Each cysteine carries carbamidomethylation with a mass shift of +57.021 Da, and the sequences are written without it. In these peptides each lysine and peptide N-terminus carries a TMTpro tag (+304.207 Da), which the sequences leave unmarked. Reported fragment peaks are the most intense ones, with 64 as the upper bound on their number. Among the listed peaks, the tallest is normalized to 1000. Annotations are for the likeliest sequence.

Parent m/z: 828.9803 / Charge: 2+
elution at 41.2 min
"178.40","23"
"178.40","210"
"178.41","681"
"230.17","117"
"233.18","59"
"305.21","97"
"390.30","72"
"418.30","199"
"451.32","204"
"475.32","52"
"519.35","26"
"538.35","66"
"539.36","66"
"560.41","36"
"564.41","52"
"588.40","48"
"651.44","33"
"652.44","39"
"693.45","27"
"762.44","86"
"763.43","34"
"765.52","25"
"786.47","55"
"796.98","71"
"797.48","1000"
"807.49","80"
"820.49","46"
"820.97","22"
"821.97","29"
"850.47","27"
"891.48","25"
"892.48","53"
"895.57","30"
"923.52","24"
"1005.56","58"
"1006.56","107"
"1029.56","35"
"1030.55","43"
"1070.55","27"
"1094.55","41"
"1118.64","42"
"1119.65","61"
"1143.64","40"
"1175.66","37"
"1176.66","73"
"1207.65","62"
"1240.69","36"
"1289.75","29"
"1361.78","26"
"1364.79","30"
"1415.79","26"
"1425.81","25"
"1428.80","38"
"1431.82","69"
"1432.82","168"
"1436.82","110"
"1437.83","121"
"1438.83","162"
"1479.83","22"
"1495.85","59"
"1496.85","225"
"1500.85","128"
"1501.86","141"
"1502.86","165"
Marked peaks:
y(1) +K 451.32
y(2) +I 564.41
y(3) +E 693.45
y(4) +N 807.49
b(1) +L 418.30
b(2) +G 475.32
b(3) +L 588.40
b(5) +M[Oxidation]D 850.47
y(6)-CH4SO 1005.56
y(7)-CH4SO 1118.64
y(8)-CH4SO 1175.66
b(5)-CH4SO 786.47
b(7)-CH4SO 1029.56
a(1) 390.30
a(3) 560.41
prec-CH4SO++ 796.98
intact tag 305.21
b(7)-CH4SO 13C 1030.55
Call: LGLM[Oxidation]DNEIK (0.90)
Elemental formula: C60[13C]14H127N13[15N]4O22S | Bonds covered: 7 of 8 | Residues the ladder does not order: M4-D5

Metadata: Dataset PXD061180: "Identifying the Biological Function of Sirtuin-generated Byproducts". The sample was sourced from Homo sapiens. The sample: strain: HCT116; material: cell lysate; extract: soluble fraction after 48-58 °C heat gradient; multiplexed treatments: water control, O-acetyl-ADP-ribose, ADP-ribose, nicotinamide, NAD, AMP (1 mM each). Peptides were generated by digestion with trypsin. Mass spectrometer: Orbitrap Fusion Lumos. Fragmentation method: HCD.